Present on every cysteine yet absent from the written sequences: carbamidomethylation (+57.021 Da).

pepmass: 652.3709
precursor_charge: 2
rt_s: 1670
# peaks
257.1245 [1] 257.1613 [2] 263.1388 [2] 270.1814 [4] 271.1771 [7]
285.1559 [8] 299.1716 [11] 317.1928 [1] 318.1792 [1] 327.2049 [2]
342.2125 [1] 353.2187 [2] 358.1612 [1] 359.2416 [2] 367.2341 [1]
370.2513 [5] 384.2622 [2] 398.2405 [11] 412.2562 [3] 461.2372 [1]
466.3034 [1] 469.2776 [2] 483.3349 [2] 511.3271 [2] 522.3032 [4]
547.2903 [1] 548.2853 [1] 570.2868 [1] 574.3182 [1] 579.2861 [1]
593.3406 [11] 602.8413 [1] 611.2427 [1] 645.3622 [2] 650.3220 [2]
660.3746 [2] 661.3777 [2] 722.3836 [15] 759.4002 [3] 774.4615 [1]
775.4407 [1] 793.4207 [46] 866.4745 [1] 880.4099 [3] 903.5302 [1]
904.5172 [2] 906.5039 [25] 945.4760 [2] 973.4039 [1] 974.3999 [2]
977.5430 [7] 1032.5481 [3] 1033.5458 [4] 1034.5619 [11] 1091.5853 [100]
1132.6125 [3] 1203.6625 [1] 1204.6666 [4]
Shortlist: {"VIGGAIAEAYLAR": "confident"}
Modified residues: none; Molecular formula: C59H98N16O17; Monoisotopic mass: 1302.7296 Da; Precursor error: -1.8 ppm; Share of listed intensity explained: 75%; Bond coverage: 10 of 12; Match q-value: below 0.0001; Protein: Chorismate synthase (aroC, A0AAE6KSR8); Location: 133-145; Order not shown by the fragments: L11-R13
Fragment matches:
359.2416,y3
522.3032,y4
593.3406,y5
722.3836,y6
793.4207,y7
906.5039,y8
977.5430,y9
1034.5619,y10
1091.5853,y11
1204.6666,y12
602.8413,y12^2+
270.1814,b3
327.2049,b4
398.2405,b5
511.3271,b6
342.2125,y3-17
299.1716,int(IGGA)
Likely also present: TGHEDAYQAVTEAFDAAR, charge 3, m/z 651.30; its peaks: y3 317.1928, y5 579.2861, b6 611.2427, y6 650.3220, b9 973.4039

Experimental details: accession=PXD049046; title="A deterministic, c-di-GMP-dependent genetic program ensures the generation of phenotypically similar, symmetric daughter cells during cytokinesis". organism=Myxococcus xanthus. The sample: material: cells; treatment: biotin 100 µM and cephalexin 35 µg/ml; time: 4 h; medium: 1% CTT liquid medium; extract: streptavidin enrichment of biotinylated proteins, on-bead tryptic digest. Protease: trypsin. Acquired on Orbitrap Exploris 480 with HCD.